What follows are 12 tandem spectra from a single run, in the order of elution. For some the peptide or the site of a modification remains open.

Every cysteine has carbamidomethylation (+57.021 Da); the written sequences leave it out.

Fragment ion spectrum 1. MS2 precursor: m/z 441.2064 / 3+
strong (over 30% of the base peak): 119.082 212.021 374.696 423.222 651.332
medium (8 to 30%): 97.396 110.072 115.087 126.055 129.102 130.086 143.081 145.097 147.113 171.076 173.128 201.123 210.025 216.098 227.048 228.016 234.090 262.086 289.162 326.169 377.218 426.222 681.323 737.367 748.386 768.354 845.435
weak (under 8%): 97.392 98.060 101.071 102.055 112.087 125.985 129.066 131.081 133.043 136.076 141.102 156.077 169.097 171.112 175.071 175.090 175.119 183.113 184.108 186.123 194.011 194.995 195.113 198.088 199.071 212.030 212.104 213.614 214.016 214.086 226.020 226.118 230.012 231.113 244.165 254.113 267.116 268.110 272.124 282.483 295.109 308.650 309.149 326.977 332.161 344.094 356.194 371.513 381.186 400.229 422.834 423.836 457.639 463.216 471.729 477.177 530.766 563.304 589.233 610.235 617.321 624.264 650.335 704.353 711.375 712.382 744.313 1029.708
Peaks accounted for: 175.12 [y_1], 289.16 [y_3], 426.22 [y_4], 213.61 [y_4++], 651.33 [y_6], 326.17 [y_6++], 748.39 [y_7], 374.70 [y_7++], 845.44 [y_8], 423.22 [y_8++], 530.77 [y_10++], 262.09 [b_2], 477.18 [b_4], 471.73 [y_9-NH3++], 234.09 [a_2], 184.11 [int(NP-CO)], 195.11 [int(PP)], 198.09 [int(TN-H2O)], 212.10 [int(NP)], 216.10 [int(TN)], 226.12 [int(PQ)], 101.07 [imm(Q)], 110.07 [imm(H)], 112.09 [imm(R-NH3)], 133.04 [imm(C(cam))]
Possible peptides: {"TCTNPPPQHGGR": "high, 90%"}

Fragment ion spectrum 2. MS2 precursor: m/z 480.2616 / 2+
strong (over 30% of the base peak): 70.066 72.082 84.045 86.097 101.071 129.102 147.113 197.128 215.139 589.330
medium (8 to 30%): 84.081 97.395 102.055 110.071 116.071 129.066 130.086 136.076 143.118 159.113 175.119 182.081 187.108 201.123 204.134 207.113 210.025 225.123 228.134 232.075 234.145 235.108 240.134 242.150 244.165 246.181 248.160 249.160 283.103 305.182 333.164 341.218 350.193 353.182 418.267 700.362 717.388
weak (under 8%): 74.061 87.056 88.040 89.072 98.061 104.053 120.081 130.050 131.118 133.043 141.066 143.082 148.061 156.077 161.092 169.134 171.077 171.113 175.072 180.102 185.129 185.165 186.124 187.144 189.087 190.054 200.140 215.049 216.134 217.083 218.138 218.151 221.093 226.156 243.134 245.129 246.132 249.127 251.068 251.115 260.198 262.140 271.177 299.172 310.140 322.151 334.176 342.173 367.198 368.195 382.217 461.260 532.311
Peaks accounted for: 147.11 [y_1], 248.16 [y_2], 305.18 [y_3], 418.27 [y_4], 532.31 [y_5], 589.33 [y_6], 717.39 [y_7], 243.13 [b_2], 129.10 [y_1-H2O], 130.09 [y_1-NH3], 201.12 [y_4-NH3++], 700.36 [y_7-NH3], 350.19 [y_7-H2O++], 225.12 [b_2-H2O], 353.18 [b_3-H2O], 102.06 [a_1], 215.14 [a_2], 299.17 [int(LQG)], 74.06 [imm(T)], 84.05 [imm(E-H2O)], 84.08 [imm(K-NH3)], 86.10 [imm(L/I)], 87.06 [imm(N)], 101.07 [imm(Q)]
Possible peptides: {"ELQGNLGTK": "very high, 99%"}

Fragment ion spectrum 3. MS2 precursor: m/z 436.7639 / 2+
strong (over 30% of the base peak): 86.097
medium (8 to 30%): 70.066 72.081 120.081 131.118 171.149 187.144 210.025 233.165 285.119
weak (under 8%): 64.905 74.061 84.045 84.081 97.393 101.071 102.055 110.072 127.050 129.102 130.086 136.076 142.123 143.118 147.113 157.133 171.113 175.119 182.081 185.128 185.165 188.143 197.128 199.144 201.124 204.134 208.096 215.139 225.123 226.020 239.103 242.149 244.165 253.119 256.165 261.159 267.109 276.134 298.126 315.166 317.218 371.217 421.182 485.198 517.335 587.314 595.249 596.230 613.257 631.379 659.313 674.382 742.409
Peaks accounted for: 147.11 [y_1], 204.13 [y_2], 317.22 [y_3], 517.34 [y_5], 631.38 [y_6], 242.15 [b_2], 129.10 [y_1-H2O], 130.09 [y_1-NH3], 742.41 [y_7-NH3], 371.22 [y_7-H2O++], 225.12 [b_2-NH3], 315.17 [int(NTV)], 72.08 [imm(V)], 74.06 [imm(T)], 84.05 [imm(Q-NH3)], 84.08 [imm(K-NH3)], 86.10 [imm(L/I)], 101.07 [imm(Q)]
Possible peptides: {"LQNTVLGK": "moderate, 70%", "another sequence or form": "very low, 30%"}

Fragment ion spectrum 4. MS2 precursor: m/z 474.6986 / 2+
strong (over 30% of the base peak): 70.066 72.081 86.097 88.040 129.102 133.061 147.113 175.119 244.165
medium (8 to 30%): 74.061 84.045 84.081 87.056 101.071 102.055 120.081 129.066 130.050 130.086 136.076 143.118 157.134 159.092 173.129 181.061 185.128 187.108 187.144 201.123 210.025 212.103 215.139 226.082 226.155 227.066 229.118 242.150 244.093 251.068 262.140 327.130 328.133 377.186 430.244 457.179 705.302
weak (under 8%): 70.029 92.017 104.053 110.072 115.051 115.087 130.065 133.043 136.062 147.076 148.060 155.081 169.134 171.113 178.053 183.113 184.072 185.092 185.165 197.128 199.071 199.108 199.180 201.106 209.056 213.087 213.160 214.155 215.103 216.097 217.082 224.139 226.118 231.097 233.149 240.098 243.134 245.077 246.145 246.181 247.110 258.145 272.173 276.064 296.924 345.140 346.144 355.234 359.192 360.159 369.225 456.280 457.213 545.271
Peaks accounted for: 147.11 [y_1], 244.17 [y_2], 430.24 [y_3], 545.27 [y_4], 705.30 [y_5], 244.09 [b_2], 129.10 [y_1-H2O], 130.09 [y_1-NH3], 226.16 [y_2-H2O], 226.08 [b_2-H2O], 227.07 [b_2-NH3], 88.04 [a_1], 216.10 [a_2], 70.07 [imm(P)], 84.05 [imm(Q-NH3)], 84.08 [imm(K-NH3)], 101.07 [imm(Q)], 133.04 [imm(C(cam))], 159.09 [imm(W)]
Possible peptides: {"DQCDWPK": "high, 85%", "another sequence or form": "very low, 15%"}

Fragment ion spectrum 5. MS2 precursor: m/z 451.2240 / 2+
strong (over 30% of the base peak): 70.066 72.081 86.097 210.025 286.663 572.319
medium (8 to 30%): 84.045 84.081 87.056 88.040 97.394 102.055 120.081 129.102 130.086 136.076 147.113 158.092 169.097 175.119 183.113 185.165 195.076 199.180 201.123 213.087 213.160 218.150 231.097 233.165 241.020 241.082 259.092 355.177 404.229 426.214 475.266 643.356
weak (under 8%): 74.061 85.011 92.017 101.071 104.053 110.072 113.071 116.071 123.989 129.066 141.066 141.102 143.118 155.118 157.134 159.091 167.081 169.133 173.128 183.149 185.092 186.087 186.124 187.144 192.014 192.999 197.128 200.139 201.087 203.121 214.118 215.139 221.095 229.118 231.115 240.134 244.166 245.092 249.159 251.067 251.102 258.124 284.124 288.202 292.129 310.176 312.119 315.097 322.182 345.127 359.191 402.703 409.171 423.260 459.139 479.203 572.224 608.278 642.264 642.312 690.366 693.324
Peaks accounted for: 147.11 [y_1], 218.15 [y_2], 404.23 [y_3], 475.27 [y_4], 572.32 [y_5], 286.66 [y_5++], 643.36 [y_6], 322.18 [y_6++], 259.09 [b_2], 129.10 [y_1-H2O], 130.09 [y_1-NH3], 200.14 [y_2-H2O], 201.12 [y_2-NH3], 241.08 [b_2-H2O], 312.12 [b_3-H2O], 409.17 [b_4-H2O], 102.06 [a_1], 231.10 [a_2], 240.13 [int(APA)], 355.18 [int(PAW)], 426.21 [int(APAW)], 70.07 [imm(P)], 84.05 [imm(E-H2O)], 84.08 [imm(K-NH3)], 159.09 [imm(W)]
Possible peptides: {"EEAPAWAK": "high, 95%"}

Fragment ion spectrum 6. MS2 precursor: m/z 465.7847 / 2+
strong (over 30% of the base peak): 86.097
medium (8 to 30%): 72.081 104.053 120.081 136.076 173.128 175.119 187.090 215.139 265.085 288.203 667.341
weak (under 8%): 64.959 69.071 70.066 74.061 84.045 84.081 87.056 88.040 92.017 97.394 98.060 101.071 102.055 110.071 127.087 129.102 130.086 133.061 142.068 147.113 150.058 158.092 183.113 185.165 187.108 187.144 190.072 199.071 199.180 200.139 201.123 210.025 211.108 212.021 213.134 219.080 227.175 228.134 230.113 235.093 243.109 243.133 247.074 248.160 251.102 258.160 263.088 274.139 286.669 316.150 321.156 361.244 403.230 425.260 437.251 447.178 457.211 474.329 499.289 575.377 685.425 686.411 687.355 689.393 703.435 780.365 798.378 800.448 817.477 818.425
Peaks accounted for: 147.11 [y_1], 248.16 [y_2], 361.24 [y_3], 474.33 [y_4], 575.38 [y_5], 703.44 [y_6], 817.48 [y_7], 228.13 [b_2], 129.10 [y_1-H2O], 130.09 [y_1-NH3], 685.43 [y_6-H2O], 686.41 [y_6-NH3], 800.45 [y_7-NH3], 211.11 [b_2-NH3], 200.14 [a_2], 74.06 [imm(T)], 84.05 [imm(Q-NH3)], 84.08 [imm(K-NH3)], 86.10 [imm(L/I)], 87.06 [imm(N)], 101.07 [imm(Q)]
Possible peptides: {"INQTLLTK": "very high, 99%"}

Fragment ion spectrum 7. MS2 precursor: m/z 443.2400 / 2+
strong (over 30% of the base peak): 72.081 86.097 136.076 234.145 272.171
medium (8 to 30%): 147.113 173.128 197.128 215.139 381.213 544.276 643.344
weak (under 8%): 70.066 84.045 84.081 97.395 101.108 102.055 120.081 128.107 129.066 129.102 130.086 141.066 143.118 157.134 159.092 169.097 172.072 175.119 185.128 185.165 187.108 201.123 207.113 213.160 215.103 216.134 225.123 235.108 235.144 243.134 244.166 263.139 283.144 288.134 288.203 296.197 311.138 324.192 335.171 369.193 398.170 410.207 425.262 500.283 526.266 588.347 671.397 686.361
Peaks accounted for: 147.11 [y_1], 234.15 [y_2], 381.21 [y_3], 544.28 [y_4], 643.34 [y_5], 243.13 [b_2], 129.10 [y_1-H2O], 130.09 [y_1-NH3], 216.13 [y_2-H2O], 526.27 [y_4-H2O], 225.12 [b_2-H2O], 324.19 [b_3-H2O], 102.06 [a_1], 215.14 [a_2], 185.17 [int(LV-CO)], 207.11 [int(FS-CO)], 213.16 [int(LV)], 235.11 [int(FS)], 235.14 [int(VY-CO)], 263.14 [int(VY)], 283.14 [int(YF-CO)], 311.14 [int(YF)], 398.17 [int(YFS)], 410.21 [int(VYF)], 72.08 [imm(V)], 84.05 [imm(E-H2O)], 84.08 [imm(K-NH3)], 86.10 [imm(L/I)], 101.11 [imm(K)], 120.08 [imm(F)], 136.08 [imm(Y)]
Possible peptides: {"ELVYFSK": "high, 90%"}

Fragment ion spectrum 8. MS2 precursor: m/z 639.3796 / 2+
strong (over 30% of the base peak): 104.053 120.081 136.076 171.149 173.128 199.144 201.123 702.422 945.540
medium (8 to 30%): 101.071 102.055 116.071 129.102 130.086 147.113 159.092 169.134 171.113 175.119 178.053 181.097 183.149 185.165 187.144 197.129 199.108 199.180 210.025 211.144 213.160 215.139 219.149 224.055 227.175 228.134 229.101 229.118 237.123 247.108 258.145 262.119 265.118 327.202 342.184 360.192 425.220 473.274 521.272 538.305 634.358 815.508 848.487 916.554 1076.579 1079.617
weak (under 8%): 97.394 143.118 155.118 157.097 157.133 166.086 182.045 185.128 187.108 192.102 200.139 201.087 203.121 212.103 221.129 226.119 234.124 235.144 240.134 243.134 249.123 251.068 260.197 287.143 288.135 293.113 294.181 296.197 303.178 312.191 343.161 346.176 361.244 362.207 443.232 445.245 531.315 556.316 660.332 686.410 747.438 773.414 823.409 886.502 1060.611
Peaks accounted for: 147.11 [y_1], 260.20 [y_2], 361.24 [y_3], 702.42 [y_6], 815.51 [y_7], 916.55 [y_8], 1079.62 [y_9], 199.14 [b_2], 362.21 [b_3], 129.10 [y_1-H2O], 130.09 [y_1-NH3], 294.18 [y_5-H2O++], 445.25 [b_4-H2O], 171.15 [a_2], 312.19 [int(TLP)], 342.18 [int(LPM)], 443.23 [int(TLPM)], 556.32 [int(PMLTI)], 104.05 [imm(M)], 136.08 [imm(Y)]
Possible peptides: {"VVYTLPMLTIK": "high, 95%"}
Probably mixed in: SIMPTILSTWK, charge 2, m/z 638.85; its peaks: 201.12 [b_2], 521.27 [y_4], 634.36 [y_5], 747.44 [y_6], 848.49 [y_7], 945.54 [y_8], 1076.58 [y_9]

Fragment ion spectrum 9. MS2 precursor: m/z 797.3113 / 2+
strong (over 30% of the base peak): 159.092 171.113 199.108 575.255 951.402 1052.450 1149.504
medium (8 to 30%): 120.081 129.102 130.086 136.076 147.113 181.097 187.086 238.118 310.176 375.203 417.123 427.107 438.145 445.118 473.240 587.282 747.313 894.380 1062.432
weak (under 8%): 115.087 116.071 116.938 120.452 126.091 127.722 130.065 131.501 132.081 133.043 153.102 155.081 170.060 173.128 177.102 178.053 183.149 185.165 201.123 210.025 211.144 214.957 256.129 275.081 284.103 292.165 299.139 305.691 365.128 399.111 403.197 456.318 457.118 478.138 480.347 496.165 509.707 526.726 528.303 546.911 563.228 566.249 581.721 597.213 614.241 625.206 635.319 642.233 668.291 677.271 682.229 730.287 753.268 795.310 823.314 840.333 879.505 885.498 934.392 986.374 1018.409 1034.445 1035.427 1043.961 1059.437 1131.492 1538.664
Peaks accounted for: no assignments
Possible peptides: unassigned

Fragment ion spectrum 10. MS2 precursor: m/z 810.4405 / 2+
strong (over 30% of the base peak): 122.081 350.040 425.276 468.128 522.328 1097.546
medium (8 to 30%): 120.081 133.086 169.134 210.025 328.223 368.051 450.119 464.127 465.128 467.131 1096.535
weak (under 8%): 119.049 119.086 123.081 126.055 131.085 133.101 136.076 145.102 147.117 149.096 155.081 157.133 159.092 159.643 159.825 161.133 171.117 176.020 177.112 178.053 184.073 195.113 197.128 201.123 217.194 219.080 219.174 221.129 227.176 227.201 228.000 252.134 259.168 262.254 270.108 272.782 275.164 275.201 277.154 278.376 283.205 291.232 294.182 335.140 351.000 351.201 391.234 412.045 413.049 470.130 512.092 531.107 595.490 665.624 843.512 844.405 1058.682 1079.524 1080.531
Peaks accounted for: no assignments
Possible peptides: unidentified

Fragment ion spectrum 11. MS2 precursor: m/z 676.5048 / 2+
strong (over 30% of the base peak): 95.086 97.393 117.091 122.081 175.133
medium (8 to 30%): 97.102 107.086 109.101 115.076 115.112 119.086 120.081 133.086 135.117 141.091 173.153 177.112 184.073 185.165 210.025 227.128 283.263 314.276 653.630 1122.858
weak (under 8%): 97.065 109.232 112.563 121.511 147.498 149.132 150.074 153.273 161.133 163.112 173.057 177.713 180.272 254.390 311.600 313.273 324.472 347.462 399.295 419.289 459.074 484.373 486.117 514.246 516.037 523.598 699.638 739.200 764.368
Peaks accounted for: no assignments
Possible peptides: unassigned

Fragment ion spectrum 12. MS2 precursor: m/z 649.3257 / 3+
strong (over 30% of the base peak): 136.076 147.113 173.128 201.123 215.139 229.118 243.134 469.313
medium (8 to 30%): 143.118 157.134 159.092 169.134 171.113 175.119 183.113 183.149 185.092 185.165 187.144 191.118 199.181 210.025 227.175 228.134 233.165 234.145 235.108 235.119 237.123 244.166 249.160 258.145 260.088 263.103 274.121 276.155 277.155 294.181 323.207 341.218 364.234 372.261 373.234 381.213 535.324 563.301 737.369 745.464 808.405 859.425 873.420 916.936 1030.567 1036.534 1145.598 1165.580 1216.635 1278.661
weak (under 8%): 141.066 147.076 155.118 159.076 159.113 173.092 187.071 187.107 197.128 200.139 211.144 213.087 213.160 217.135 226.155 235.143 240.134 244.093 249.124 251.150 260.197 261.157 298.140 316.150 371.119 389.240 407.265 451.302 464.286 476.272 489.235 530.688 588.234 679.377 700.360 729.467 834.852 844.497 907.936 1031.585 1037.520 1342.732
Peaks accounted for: no assignments
Possible peptides: no confident match
Seems to contain ions of: LELLHPLGENSPIAGFLK, charge 3, m/z 650.04; its peaks: 147.11 [y_1], 243.13 [b_2], 260.20 [y_2], 407.27 [y_3], 464.29 [y_4], 535.32 [y_5], 745.46 [y_7], 1342.73 [y_13]

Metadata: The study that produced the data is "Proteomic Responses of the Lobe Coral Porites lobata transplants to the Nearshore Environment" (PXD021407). Source species: Porites lobata. Cleavage enzyme: trypsin. The spectra come from Q Exactive, and fragmentation was by HCD.